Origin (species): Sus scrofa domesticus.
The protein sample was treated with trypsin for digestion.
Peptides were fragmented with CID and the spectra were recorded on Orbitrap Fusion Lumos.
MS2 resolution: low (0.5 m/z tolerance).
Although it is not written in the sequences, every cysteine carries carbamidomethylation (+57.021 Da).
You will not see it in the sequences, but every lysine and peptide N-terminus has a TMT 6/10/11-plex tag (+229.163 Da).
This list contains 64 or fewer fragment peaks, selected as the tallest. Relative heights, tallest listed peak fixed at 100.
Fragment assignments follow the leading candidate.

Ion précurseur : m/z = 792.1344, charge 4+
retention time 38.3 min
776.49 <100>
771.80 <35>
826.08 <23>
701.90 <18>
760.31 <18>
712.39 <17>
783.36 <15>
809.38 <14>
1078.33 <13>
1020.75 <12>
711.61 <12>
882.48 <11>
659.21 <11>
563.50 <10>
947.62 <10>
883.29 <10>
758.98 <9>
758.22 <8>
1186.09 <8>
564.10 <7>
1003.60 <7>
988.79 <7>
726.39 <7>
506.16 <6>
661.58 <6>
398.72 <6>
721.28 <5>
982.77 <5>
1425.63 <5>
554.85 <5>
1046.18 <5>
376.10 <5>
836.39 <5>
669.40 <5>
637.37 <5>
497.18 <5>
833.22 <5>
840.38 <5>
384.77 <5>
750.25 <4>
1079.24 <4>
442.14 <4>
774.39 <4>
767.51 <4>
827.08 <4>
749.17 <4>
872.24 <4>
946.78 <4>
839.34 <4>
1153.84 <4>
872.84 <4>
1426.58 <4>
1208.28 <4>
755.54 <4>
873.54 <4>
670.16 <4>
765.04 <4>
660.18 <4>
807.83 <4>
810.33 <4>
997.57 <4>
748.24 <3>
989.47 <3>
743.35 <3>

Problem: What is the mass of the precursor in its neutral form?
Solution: It is 3164.508 Da, since (m/z − 1.00728) × 4 gives that value.

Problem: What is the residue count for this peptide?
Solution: It contains 24 residues.

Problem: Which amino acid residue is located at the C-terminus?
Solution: Lysine (K).

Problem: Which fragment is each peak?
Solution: 376.10 = y1, 442.14 = b6++, 506.16 = b7++, 563.50 = b8++, 659.21 = b4, 660.18 = b4 isotope, 701.90 = b10++, 711.61 = y11++, 776.49 = y12++, 807.83 = b12++, 809.38 = y5, 810.33 = y5 isotope, 826.08 = y13++, 882.48 = y14++, 1020.75 = y16++, 1078.33 = y17++

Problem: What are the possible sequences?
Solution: EGQDHSQDM[+15.9949]ELVETRPSGDGTFQK
Certainty: firm
Could also be: -